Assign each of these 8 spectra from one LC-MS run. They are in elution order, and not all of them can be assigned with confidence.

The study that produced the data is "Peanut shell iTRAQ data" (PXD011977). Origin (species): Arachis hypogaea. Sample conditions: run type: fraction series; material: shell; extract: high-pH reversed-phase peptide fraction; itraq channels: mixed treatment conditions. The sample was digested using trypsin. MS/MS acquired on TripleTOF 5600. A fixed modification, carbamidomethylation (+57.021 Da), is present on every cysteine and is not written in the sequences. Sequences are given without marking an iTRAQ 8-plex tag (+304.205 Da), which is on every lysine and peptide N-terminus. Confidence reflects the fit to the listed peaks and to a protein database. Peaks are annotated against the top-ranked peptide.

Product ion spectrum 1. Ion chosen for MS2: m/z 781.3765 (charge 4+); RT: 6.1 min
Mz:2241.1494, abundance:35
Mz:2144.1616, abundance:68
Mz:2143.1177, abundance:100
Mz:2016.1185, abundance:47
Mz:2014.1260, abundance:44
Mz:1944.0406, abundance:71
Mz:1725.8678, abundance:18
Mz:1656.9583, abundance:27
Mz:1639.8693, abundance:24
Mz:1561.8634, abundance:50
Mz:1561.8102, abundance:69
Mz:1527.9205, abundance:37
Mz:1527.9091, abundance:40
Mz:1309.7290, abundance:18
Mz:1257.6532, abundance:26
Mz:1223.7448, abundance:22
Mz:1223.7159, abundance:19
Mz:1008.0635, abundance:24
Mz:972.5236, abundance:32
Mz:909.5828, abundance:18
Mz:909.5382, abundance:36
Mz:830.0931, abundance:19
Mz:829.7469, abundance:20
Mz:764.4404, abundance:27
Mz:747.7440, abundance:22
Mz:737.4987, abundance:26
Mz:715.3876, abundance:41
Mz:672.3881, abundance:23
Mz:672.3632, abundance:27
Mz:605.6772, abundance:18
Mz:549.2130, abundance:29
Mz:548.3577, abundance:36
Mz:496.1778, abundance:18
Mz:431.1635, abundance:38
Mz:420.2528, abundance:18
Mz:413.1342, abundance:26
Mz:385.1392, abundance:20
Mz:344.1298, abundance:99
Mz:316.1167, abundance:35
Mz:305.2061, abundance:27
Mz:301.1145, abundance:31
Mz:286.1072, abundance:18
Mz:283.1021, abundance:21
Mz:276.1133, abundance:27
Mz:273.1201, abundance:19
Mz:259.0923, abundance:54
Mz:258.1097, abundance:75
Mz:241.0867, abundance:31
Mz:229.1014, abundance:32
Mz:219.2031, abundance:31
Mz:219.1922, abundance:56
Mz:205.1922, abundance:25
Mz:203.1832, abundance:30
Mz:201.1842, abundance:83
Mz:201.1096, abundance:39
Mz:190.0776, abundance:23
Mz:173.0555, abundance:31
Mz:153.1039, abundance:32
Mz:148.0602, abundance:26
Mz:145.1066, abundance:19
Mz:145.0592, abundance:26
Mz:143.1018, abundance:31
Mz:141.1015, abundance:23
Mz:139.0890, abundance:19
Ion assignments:
148.0602 y1 +E
549.2130 y5
737.4987 b1 +K
1527.9205 b6
1656.9583 b7 +E
605.6772 b9 3+ +SA
1008.0635 b11 2+ +EA
672.3881 b11 3+
2144.1616 b12 +E
715.3876 b12 3+
747.7440 b13 3+ +P
258.1097 y2-H2O
259.0923 y2-NH3
316.1167 y3-NH3
301.1145 internal-N[+0.9840]GQ
Sequence: KGDKADESAEAEPMDSTN[+0.9840]GQE
Confidence in the match: 0.70
Runners-up: KGDKADESAEAEPMDSTNGQE picked at isotope +1, 0.05
The extra dalton could be deamidation or an isotope peak.

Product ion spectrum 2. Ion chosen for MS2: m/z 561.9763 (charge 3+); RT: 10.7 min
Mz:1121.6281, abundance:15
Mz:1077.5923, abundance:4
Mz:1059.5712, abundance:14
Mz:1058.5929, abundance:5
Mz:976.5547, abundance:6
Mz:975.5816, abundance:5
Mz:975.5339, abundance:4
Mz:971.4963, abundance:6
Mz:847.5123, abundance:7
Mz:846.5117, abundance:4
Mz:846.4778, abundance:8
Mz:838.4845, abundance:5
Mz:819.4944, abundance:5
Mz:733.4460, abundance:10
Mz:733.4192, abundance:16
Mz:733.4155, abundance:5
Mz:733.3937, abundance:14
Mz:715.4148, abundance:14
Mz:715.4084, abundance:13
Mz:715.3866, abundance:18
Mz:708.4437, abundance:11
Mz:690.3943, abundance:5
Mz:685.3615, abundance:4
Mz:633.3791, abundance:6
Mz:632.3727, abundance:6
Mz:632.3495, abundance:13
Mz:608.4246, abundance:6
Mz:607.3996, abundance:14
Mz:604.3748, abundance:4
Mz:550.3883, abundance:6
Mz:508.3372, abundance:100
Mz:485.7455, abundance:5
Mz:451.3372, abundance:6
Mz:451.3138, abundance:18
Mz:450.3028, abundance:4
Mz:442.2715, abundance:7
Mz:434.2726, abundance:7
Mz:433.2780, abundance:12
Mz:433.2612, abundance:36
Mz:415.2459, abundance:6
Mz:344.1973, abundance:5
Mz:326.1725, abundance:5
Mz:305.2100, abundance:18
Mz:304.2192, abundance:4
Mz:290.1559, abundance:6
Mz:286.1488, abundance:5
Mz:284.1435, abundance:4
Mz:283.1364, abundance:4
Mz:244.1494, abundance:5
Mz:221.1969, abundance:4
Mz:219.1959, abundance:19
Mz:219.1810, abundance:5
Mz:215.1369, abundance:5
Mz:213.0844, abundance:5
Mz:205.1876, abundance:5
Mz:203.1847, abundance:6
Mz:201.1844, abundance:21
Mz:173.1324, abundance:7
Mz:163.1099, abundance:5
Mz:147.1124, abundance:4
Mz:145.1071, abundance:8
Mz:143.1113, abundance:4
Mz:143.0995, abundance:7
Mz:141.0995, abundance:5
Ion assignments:
451.3138 y1 +K
550.3883 y2 +V
442.2715 b1 +H
685.3615 b3 +EN
485.7455 b6 2+ +LGD
305.2100 tag ion
Sequence: HENLGDYVK picked at isotope +1
Confidence in the match: 0.65

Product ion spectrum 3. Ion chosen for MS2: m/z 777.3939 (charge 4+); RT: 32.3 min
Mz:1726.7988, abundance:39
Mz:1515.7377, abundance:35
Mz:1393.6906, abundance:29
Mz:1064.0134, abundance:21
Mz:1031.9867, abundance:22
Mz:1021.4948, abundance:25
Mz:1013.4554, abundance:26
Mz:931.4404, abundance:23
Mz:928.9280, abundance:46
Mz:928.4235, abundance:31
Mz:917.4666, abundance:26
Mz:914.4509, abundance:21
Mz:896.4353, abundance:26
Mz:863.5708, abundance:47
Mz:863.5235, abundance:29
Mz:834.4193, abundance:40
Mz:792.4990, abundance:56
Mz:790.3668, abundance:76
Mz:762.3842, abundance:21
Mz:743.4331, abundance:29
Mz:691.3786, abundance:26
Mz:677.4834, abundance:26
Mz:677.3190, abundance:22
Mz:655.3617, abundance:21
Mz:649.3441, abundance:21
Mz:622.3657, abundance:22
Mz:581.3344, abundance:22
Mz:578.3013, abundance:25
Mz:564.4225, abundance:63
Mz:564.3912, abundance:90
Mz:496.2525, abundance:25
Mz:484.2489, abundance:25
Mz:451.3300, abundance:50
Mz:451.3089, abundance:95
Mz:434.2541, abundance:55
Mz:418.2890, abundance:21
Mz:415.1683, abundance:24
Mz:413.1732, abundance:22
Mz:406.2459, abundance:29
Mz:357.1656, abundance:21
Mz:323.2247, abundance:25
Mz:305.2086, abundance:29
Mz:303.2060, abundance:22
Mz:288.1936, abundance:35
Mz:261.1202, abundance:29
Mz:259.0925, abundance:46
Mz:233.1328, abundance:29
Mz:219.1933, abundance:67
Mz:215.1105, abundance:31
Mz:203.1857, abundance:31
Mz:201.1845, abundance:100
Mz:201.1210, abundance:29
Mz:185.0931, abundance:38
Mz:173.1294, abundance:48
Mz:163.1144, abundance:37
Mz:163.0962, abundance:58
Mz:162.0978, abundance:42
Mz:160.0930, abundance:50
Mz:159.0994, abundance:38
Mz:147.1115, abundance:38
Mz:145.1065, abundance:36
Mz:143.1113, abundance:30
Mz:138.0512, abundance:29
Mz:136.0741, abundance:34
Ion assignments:
677.4834 y3 +ILK
434.2541 b1 +E
578.3013 b3 +SG
649.3441 b4 +A
790.3668 b12 2+
1726.7988 b13 +F
928.4235 b14 2+ +E
1515.7377 b12-CH4SO
1013.4554 b16-H2O 2+
928.9280 b14 2+ M+1
Sequence: ESGAPSRM[+15.9949]EEQGFESTTVADILK
Confidence in the match: 0.90
Modifications: oxidation on M8
Intensity explained: 16%

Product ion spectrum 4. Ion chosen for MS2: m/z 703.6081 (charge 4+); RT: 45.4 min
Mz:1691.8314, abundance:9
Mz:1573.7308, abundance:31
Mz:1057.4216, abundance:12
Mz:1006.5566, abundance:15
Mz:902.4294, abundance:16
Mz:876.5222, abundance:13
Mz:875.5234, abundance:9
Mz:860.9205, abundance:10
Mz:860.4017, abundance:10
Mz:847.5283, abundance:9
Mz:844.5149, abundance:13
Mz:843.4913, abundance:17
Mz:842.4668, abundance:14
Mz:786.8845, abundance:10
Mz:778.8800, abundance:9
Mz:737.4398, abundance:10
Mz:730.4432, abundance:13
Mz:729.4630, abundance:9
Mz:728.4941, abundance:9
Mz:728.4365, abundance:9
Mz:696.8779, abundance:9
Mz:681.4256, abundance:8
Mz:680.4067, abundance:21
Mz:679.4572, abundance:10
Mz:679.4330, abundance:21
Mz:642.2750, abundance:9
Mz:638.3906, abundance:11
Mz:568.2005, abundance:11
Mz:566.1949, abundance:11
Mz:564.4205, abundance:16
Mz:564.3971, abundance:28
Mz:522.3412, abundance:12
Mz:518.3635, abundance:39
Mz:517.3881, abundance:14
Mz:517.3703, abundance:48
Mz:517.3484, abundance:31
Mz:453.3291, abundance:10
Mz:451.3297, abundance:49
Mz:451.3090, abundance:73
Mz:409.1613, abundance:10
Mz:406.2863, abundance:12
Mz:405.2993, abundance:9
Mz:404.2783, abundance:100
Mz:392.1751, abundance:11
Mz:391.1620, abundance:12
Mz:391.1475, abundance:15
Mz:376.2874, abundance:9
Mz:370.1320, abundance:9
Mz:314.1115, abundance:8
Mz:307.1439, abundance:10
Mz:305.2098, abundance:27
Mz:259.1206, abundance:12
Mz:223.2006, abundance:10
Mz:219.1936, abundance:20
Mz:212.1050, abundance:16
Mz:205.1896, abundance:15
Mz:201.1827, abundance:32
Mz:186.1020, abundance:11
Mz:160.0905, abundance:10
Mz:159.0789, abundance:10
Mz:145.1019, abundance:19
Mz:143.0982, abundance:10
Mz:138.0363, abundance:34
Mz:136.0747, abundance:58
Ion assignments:
730.4432 y4
696.8779 y10 2+
638.3906 b3 +YIG
737.4398 b4 +V
136.0747 Y immonium
305.2098 tag ion
Sequence: YIGVSN[+0.9840]ETSYGVMEFVHAAK
Confidence in the match: 0.20
Runners-up: YIGVSNETSYGVMEFVHAAK picked at isotope +1, 0.15; GQSHAEVM[+15.9949]DISSTADDAVLLK, 0.05

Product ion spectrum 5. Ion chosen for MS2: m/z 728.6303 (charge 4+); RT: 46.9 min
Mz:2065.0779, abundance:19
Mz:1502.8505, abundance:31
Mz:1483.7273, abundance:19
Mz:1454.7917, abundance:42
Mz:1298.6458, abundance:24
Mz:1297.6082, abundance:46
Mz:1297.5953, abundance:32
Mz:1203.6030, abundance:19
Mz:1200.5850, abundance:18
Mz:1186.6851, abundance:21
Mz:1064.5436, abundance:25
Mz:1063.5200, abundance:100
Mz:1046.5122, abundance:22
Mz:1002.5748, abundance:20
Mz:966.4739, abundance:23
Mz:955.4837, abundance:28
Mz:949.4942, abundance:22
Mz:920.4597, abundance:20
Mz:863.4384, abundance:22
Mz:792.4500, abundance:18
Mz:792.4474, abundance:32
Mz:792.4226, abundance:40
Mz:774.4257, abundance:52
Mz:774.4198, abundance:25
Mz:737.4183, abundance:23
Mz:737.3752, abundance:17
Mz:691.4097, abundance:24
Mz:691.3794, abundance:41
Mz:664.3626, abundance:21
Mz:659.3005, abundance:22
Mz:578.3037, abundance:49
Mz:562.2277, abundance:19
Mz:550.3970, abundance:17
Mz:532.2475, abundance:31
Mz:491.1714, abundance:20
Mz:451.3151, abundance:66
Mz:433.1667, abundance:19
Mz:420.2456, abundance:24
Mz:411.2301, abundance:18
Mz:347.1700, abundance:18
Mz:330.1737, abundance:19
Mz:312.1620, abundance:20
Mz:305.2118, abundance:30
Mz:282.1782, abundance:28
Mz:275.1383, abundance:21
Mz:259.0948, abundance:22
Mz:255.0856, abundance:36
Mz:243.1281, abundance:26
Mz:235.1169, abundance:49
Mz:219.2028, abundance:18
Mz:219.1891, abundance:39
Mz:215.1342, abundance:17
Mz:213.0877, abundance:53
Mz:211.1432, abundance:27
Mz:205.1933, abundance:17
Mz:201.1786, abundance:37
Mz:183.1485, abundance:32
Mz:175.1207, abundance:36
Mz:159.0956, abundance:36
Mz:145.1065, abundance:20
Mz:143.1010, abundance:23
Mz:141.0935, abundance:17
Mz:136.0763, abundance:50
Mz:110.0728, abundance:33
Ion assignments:
175.1207 y1 +R
966.4739 y10
1063.5200 y11 +P
1200.5850 y12 +H
1297.6082 y13 +P
1483.7273 y15 +SV
863.4384 y17 2+ +EL
955.4837 y19 2+ +AI
420.2456 b1 +D
578.3037 b3 +GT
691.3794 b4 +L
792.4474 b5 +T
1002.5748 b7 +PL
1186.6851 b9 +AI
774.4257 b5-H2O
110.0728 H immonium
305.2118 tag ion
Sequence: DGTLTPLAIELSVPHPGGDTFGAVSR
Confidence in the match: 0.90
Modifications: only the fixed ones
Intensity explained: 32%

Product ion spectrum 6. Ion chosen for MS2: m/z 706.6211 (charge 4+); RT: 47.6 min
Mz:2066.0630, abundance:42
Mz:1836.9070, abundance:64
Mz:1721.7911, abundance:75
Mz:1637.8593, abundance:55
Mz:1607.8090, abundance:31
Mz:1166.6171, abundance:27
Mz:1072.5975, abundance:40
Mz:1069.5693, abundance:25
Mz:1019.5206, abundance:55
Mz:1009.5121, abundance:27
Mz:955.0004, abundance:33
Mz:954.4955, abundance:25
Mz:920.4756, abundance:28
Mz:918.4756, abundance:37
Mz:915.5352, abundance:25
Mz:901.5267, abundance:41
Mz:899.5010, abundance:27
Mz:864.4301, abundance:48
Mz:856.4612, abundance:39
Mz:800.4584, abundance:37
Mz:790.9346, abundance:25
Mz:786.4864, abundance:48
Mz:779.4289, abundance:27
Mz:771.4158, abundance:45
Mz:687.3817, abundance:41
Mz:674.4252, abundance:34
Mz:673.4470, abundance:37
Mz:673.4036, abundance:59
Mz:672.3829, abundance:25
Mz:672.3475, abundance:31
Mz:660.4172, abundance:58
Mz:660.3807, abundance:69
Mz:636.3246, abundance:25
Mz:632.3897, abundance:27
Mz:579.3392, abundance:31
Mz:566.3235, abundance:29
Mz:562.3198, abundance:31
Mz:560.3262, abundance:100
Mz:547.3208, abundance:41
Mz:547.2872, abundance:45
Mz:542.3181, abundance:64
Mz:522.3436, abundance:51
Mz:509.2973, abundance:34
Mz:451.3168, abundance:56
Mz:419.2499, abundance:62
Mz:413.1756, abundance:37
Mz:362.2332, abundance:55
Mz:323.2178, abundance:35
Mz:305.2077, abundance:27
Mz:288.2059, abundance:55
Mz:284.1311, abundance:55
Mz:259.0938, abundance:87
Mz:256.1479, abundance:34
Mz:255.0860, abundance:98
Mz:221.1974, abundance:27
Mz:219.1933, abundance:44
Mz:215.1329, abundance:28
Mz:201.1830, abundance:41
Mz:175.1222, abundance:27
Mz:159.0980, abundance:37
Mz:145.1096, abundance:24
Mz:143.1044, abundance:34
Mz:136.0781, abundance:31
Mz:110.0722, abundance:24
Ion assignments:
175.1222 y1 +R
288.2059 y2 +L
687.3817 y6
800.4584 y7 +L
901.5267 y8 +T
1166.6171 y10 +HQ
790.9346 y14 2+
1637.8593 y15 +G
2066.0630 y18 +WEL
419.2499 b1 +N
547.3208 b3 +AG
110.0722 H immonium
Sequence: NAGLPWELGLAETHQTLVANDLR picked at isotope +1
Confidence in the match: 0.98
Modifications: only the fixed ones
Intensity explained: 18%

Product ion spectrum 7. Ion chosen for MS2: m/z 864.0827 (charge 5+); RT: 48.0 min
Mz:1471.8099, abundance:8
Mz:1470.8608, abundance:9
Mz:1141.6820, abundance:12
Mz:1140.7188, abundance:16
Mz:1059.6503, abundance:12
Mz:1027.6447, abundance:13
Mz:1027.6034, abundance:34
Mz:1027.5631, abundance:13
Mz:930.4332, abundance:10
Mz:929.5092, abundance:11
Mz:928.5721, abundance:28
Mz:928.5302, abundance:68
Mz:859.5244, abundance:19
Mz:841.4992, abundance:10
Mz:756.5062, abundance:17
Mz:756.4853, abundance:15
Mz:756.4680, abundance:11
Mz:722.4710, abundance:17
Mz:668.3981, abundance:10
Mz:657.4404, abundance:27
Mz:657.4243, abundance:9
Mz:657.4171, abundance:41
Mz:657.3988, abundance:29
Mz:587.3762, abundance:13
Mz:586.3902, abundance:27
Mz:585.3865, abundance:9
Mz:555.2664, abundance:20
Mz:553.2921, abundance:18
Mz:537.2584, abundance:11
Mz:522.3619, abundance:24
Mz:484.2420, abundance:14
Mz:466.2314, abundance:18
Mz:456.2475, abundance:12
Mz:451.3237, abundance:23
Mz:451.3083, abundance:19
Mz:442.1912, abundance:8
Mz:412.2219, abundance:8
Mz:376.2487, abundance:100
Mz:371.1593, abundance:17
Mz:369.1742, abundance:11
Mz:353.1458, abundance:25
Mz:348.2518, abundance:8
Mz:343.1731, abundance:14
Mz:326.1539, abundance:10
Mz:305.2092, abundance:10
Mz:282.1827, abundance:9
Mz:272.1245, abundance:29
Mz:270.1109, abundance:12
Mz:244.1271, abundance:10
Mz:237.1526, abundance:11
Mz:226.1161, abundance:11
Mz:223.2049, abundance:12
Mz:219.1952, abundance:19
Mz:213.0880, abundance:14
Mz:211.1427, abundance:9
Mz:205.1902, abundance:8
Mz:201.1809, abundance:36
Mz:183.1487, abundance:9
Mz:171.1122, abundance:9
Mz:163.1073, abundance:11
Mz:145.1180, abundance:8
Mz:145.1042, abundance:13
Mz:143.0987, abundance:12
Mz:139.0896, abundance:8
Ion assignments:
451.3237 y1 +K
522.3619 y2 +A
722.4710 y4 +SL
859.5244 y5 +H
1059.6503 y7 +SI
1470.8608 y11
376.2487 b1 +A
586.3902 b3 +PI
657.4243 b4 +A
756.4853 b5 +V
928.5302 b7 +GD
1027.6034 b8 +V
1471.8099 b23 2+
1140.7188 y8-H2O
1141.6820 y8-NH3
348.2518 a1
270.1109 internal-PDG
272.1245 internal-VGD
282.1827 internal-PIA
371.1593 internal-PDGT
412.2219 internal-PQSV
484.2420 internal-PDGTL
Sequence: APIAVGDVIPDGTLAFLDNDNKPQSVSIHSLAK picked at isotope +1
Confidence in the match: 0.80
Runners-up: APIAVGDVIPDGTLAFLDN[+0.9840]DNKPQSVSIHSLAK, 0.05

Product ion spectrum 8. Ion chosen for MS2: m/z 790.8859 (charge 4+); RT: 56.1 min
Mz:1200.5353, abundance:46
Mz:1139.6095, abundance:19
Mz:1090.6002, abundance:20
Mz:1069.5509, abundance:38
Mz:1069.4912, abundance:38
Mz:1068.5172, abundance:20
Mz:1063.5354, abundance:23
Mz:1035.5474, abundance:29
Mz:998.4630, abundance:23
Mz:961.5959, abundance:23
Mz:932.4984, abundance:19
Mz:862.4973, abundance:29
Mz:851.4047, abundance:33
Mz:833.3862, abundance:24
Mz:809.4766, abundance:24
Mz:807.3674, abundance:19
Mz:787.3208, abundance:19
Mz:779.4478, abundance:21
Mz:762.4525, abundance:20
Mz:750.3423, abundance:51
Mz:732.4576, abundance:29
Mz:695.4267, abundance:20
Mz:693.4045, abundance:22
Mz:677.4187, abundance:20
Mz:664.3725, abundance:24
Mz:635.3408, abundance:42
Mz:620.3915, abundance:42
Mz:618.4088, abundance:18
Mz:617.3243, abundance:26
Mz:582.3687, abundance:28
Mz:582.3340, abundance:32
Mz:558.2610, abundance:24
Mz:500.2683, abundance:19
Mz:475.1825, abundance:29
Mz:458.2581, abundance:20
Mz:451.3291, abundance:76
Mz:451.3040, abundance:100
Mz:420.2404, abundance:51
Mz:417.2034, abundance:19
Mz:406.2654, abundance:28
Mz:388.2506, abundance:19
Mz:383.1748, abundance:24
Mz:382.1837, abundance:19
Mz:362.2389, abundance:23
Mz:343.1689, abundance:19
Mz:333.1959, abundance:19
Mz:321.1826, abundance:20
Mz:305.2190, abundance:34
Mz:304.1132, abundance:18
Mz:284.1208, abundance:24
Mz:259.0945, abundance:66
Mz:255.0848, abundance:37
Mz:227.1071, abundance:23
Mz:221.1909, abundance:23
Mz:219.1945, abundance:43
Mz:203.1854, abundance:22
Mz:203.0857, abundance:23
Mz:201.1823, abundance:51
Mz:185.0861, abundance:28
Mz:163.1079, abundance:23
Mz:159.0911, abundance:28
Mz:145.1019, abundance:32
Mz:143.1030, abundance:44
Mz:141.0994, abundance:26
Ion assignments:
582.3687 y2 +MK
695.4267 y3 +L
809.4766 y4 +N
420.2404 b1 +D
635.3408 b3 +SQ
750.3423 b4 +N[+0.9840]
851.4047 b5 +T
998.4630 b6 +F
1069.4912 b7 +A
1200.5353 b8 +M
617.3243 b3-H2O
833.3862 b5-H2O
475.1825 internal-EVDM
Sequence: DSQN[+0.9840]TFAMLTTFNEVDMTNLMK
Confidence in the match: 0.80
Runners-up: DSQ[+0.9840]NTFAMLTTFNEVDMTNLMK, 0.05
Localization is not certain.